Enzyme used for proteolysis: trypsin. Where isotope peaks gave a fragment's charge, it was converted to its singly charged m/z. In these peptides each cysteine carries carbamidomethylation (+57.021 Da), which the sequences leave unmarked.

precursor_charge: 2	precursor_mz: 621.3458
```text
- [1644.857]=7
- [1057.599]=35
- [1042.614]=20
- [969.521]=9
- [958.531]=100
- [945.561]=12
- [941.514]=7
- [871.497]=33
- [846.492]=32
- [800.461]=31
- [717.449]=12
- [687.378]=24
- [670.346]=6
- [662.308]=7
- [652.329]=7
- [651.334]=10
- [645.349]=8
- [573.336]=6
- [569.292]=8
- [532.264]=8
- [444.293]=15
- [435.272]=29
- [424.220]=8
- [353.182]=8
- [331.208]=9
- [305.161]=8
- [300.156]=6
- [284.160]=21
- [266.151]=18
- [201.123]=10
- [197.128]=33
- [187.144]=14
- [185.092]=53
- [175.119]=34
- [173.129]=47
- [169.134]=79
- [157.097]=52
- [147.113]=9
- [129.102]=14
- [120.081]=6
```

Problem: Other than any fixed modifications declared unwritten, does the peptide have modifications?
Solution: None.

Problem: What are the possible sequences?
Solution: SPVSALNELGVR
Match probability: 99%

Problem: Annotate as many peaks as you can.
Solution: 157.097 [a(2)] | 169.134 [internal PV-CO] | 175.119 [y(1)] | 185.092 [b(2)] | 197.128 [internal PV] | 266.151 [b(3)-H2O] | 284.160 [b(3)] | 300.156 [internal ELG] | 331.208 [y(3)] | 353.182 [b(4)-H2O] | 424.220 [b(5)-H2O] | 444.293 [y(4)] | 573.336 [y(5)] | 652.329 [b(7)-NH3] | 670.346 [y(6)-NH3] | 687.378 [y(6)] | 800.461 [y(7)] | 871.497 [y(8)] | 958.531 [y(9)] | 1057.599 [y(10)]

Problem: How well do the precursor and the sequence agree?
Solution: Since the calculated m/z is 621.3461, the error works out to -0.4 ppm.

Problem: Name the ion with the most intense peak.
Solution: What appears at m/z 958.531 is y(9), namely the last 9 residues (SALNELGVR), charge 1+.